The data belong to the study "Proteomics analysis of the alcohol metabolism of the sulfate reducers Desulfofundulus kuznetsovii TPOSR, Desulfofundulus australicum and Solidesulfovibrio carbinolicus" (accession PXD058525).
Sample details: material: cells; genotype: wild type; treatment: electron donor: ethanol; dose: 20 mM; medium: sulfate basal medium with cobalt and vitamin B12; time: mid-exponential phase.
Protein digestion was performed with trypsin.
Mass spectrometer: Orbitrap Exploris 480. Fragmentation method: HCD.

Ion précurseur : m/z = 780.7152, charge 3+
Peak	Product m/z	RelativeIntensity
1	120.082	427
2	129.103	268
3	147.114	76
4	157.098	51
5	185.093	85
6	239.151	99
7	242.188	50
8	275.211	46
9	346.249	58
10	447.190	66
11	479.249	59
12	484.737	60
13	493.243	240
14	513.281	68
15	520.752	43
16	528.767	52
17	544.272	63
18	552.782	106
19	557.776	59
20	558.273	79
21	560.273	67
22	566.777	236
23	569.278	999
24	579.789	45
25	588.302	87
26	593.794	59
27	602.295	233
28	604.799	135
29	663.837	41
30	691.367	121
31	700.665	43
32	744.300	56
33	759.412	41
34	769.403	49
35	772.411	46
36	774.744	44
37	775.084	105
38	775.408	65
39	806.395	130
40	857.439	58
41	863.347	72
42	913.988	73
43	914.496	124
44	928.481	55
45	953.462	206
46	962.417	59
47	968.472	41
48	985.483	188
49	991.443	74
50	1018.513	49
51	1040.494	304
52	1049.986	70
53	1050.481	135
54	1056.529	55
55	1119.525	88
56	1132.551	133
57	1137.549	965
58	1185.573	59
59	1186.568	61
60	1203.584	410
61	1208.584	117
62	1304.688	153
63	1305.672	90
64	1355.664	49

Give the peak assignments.
120.082 -> imm F | 129.103 -> y1-18 | 147.114 -> y1 | 157.098 -> int PS-28 | 185.093 -> int PS | 242.188 -> b2 | 275.211 -> y2 | 346.249 -> y3 | 447.190 -> int PSFD | 484.737 -> b8-17^2+ | 493.243 -> b8^2+ | 520.752 -> y9^2+ | 557.776 -> b9-18^2+ | 558.273 -> b9-17^2+ | 560.273 -> y10-18^2+ | 566.777 -> b9^2+ | 569.278 -> y10^2+ | 593.794 -> b10-17^2+ | 602.295 -> b10^2+ | 604.799 -> y11^2+ | 691.367 -> y6 | 769.403 -> b6 | 806.395 -> y7 | 953.462 -> y8 | 985.483 -> b8 | 1040.494 -> y9 | 1049.986 -> y18^2+ | 1050.481 -> y18^2+ isotope | 1119.525 -> y10-18 | 1132.551 -> b9 | 1137.549 -> y10 | 1185.573 -> b10-18 | 1186.568 -> b10-17 | 1203.584 -> b10 | 1208.584 -> y11 | 1355.664 -> y12

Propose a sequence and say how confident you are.
LKHFENSEFAPSFDSEEAKK (confidence 0.99)

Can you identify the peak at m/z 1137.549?
At m/z 1137.549 the ion is y10, which denotes the last 10 residues (PSFDSEEAKK), charge 1+.

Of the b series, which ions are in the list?
b2, b6, b8, b9 and b10.

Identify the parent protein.
cytochrome-c3 hydrogenase (C3Y92_13765, A0A4P6HM32, Solidesulfovibrio carbinolicus), residues 240 to 259.